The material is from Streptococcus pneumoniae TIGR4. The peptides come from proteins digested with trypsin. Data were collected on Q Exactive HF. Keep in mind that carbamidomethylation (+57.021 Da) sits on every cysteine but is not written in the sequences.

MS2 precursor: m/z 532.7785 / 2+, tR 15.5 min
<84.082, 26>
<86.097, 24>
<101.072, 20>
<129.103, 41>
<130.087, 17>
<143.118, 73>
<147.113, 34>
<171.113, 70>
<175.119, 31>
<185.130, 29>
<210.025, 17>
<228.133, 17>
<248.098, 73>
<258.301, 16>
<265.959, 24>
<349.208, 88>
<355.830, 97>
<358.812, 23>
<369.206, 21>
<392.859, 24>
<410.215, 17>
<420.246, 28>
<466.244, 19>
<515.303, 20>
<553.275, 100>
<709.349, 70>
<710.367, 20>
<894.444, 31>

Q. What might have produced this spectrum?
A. VAGQGVSGAYR 99%

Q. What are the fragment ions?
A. 175.119 (y1), 466.244 (y4), 553.275 (y5), 709.349 (y7), 894.444 (y9), 171.113 (b2), 228.133 (b3), 410.215 (y8-H2O²⁺), 143.118 (a2), 101.072 (immonium Q)